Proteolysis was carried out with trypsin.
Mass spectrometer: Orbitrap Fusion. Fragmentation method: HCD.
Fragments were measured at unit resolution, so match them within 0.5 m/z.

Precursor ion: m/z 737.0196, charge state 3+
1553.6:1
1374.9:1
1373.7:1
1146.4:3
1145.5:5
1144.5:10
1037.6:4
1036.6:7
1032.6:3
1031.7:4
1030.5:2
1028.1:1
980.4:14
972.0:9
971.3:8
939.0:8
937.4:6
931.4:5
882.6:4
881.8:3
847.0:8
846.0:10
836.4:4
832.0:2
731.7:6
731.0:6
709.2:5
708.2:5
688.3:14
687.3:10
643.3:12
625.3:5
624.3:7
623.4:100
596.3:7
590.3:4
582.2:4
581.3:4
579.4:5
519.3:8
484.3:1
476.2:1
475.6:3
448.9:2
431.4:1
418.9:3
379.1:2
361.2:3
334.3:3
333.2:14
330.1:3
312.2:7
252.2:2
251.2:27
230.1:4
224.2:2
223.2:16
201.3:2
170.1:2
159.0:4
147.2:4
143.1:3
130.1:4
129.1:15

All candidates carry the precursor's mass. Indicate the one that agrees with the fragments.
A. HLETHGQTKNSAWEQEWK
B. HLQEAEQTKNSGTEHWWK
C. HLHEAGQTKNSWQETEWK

(B)
Per candidate, the matched b and y ions number 10 for A, 21 for B and 8 for C.

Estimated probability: 99%
Fragment ions:
129.1  y1-H2O
147.2  y1
159.0  immonium W
223.2  a2
251.2  b2
333.2  y2
361.2  b3-H2O
379.1  b3
519.3  y3
579.4  b5
581.3  b10-H2O++
590.3  b10++
687.3  y11++
688.3  b17+++
836.4  b7
846.0  b15++
937.4  b8
939.0  b16++
971.3  y16-H2O++ or y16-NH3++
980.4  y16++
1030.5  y8
1036.6  y17++
1144.5  y9
1145.5  y9 M+1
1373.7  y11
1374.9  y11 M+1
1553.6  b14